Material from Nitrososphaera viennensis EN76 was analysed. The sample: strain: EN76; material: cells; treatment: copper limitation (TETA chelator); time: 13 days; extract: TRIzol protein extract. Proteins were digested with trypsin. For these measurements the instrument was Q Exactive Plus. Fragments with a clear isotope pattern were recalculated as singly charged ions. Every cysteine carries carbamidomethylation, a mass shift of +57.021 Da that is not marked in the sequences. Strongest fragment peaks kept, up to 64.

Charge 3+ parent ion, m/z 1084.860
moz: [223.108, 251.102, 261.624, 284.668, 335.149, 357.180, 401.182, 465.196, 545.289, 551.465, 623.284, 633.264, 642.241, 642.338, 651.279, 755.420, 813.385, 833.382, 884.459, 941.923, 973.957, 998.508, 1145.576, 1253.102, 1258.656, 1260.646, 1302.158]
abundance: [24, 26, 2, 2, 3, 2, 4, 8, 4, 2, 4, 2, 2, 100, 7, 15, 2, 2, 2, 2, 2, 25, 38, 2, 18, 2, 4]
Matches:
  SYVDWVTYQKEHEESILFNEIPPICR 0.90
Modified residues: only the fixed ones
Molecular formula: C148H218N36O45S
Calculated monoisotopic mass: 3251.5598 Da
Protein's organism: Nitrososphaera viennensis
Stretches of unproven order: S1-Y2, V3-D4, V6-E13, E14-I16, P23-I24, C25-R26
Ion assignments:
ion	m/z
a2	223.108
b2	251.102
y2	335.149
internal VDW	401.182
b4	465.196
y4	545.289
a5	623.284
b5-H2O	633.264
y5	642.338
b5	651.279
y6	755.420
b13 2+	833.382
y7	884.459
y8	998.508
y9	1145.576
y10	1258.656